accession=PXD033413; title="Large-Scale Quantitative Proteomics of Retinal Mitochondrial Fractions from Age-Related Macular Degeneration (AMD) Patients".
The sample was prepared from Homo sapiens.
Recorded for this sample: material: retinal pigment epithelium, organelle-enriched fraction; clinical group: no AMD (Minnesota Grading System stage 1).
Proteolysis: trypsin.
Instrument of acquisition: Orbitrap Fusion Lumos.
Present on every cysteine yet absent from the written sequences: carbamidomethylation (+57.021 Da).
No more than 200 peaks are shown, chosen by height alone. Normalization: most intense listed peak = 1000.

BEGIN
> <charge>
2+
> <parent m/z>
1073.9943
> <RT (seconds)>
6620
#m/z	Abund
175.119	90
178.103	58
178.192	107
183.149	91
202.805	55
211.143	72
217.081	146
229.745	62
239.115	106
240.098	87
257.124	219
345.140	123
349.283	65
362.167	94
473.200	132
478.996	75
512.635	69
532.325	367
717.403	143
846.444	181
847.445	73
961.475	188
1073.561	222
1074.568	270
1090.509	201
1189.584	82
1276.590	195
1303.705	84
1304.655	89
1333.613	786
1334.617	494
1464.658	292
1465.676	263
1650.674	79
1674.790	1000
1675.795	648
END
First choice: SEQQPLMGWEDEGQPFIR (confidence 0.99)
Modified residues: none | Calculated mass: 2145.9790 Da | Intensity explained: 74% | Backbone bonds with an ion: 12 of 17 | Protein match: Sodium/potassium/calcium exchanger 5 (SLC24A5, Q71RS6) | Protein positions: 242-259 | Species: Homo sapiens | Precursor neutral mass: 2145.974 Da | Residues the ladder does not order: S1-E2, P5-L6, G13-Q14, P15-I17
Fragment annotation:
y14	1674.79
y11	1333.61
y14 iso1	1675.80
y11 iso1	1334.62
y4	532.33
y12	1464.66
int(QQ)	257.12
y9	1090.51
y10	1276.59
y8	961.48
y7	846.44
b2	217.08
y6	717.40
b4	473.20
b3	345.14
int(PL-CO)	183.15
y1	175.12
y7 iso1	847.45
int(PL)	211.14